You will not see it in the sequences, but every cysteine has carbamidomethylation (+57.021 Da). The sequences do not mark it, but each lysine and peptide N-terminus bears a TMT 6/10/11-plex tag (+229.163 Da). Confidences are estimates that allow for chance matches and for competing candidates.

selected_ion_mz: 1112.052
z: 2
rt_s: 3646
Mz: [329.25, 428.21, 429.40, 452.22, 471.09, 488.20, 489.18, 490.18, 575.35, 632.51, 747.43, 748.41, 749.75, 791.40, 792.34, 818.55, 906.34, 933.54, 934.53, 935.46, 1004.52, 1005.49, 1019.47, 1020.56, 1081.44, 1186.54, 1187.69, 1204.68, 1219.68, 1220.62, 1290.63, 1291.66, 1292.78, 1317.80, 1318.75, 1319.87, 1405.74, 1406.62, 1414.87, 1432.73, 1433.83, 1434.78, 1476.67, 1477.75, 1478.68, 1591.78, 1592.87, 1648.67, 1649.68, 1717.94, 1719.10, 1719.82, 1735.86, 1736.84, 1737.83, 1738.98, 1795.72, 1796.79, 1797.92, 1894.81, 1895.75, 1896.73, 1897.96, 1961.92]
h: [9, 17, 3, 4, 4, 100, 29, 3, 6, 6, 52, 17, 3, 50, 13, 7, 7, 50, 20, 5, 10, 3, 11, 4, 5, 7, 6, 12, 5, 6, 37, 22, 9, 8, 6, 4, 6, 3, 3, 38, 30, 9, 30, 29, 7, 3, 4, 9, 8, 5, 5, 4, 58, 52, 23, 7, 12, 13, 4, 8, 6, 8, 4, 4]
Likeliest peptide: VVFGDADATVLDTSDPESR
Posterior probability: 0.99
PTMs: only the fixed ones; Calculated mass: 2222.0906 Da; Bond coverage: 13 of 18; Neutral mass: 2222.089 Da; Order not shown by the fragments: T9-V10, T13-D15, P16-E17, S18-R19
Peak identities: 329.25 [b1], 428.21 [b2], 429.40 [b2 iso1], 488.20 [y4], 489.18 [y4 iso1], 575.35 [b3], 632.51 [b4], 747.43 [b5], 748.41 [b5 iso1], 791.40 [y7], 792.34 [y7 iso1], 818.55 [b6], 906.34 [y8], 933.54 [b7], 934.53 [b7 iso1], 1004.52 [b8], 1005.49 [b8 iso1], 1019.47 [y9], 1020.56 [y9 iso1], 1186.54 [b10-H2O], 1187.69 [b10-H2O iso1], 1204.68 [b10], 1219.68 [y11], 1290.63 [y12], 1291.66 [y12 iso1], 1317.80 [b11], 1318.75 [b11 iso1], 1405.74 [y13], 1406.62 [y13 iso1], 1414.87 [b12-H2O], 1432.73 [b12], 1433.83 [b12 iso1], 1476.67 [y14], 1477.75 [y14 iso1], 1591.78 [y15], 1592.87 [a14], 1648.67 [y16], 1649.68 [y16 iso1], 1717.94 [b15-H2O], 1719.10 [b15-H2O iso1], 1735.86 [b15], 1736.84 [b15 iso1], 1795.72 [y17], 1796.79 [y17 iso1], 1894.81 [y18], 1895.75 [y18 iso1], 1961.92 [b17]

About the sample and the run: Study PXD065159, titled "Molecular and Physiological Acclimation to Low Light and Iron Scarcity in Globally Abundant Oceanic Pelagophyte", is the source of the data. The sample was taken from Pelagomonas calceolata. Recorded for this sample: strain: CCMP1756; material: cells; medium: Aquil synthetic seawater; mixed conditions: iron replete, deplete and resupply at high and low light, day and night, plus pooled reference; fraction: 4. Digest: trypsin. How were the spectra acquired? On LTQ Orbitrap Velos, using CID. Fragment m/z values are accurate only to about 0.5.